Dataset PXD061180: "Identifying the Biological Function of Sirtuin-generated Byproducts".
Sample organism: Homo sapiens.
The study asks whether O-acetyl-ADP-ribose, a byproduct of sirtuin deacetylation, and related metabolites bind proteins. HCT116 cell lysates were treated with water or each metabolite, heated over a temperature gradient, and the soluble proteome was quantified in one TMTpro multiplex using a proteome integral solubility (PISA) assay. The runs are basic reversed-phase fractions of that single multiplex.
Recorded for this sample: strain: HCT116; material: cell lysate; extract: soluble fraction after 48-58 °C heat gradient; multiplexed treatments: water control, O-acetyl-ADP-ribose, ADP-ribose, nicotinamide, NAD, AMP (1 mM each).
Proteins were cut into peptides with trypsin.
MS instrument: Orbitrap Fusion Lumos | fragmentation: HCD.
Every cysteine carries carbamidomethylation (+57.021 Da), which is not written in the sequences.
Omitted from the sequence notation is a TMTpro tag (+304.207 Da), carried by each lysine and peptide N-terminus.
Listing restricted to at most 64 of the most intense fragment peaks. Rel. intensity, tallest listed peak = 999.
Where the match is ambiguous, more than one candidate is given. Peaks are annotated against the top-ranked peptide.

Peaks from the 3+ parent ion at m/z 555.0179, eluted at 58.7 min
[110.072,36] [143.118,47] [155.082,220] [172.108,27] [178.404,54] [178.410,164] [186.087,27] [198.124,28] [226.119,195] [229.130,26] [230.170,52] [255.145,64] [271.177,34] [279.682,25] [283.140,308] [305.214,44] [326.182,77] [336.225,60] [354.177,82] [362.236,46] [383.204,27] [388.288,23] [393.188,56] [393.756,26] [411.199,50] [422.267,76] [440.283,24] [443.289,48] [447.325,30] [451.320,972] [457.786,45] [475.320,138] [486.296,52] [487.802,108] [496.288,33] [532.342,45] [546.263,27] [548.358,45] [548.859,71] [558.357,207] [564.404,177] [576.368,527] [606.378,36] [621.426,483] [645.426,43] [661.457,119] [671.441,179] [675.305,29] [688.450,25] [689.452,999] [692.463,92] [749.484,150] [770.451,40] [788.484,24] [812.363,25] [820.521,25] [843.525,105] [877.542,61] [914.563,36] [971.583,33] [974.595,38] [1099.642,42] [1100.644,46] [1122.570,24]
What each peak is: 451.320 -> y1+ +K | 564.404 -> y2+ +I | 621.426 -> y3+ +G | 692.463 -> y4+ +A | 749.484 -> y5+ +G | 820.521 -> y6+ +A | 877.542 -> y7+ +G | 974.595 -> y8+ +P | 487.802 -> y8++ | 362.236 -> b1+ +G | 475.320 -> b2+ +L | 576.368 -> b3+ +T | 689.452 -> b4+ +L | 843.525 -> b6+ +PG | 914.563 -> b7+ +A | 971.583 -> b8+ +G | 1099.642 -> b10+ +AG | 558.357 -> b3-H2O+ | 671.441 -> b4-H2O+ | 447.325 -> a2+ | 661.457 -> a4+ | 155.082 -> internal PG | 186.087 -> internal GAG | 226.119 -> internal PGA | 283.140 -> internal PGAG | 354.177 -> internal PGAGA | 411.199 -> internal PGAGAG | 305.214 -> cleaved tag | 1100.644 -> b10+ isotope
First choice: GLTLPGAGAGIK [high, 99%]
Modifications: only the fixed ones; Elemental formula: C63[13C]14H133N15[15N]4O20; Calculated monoisotopic mass: 1662.0325 Da; Precursor neutral mass: 1662.032 Da; Residues whose order the peaks leave open: none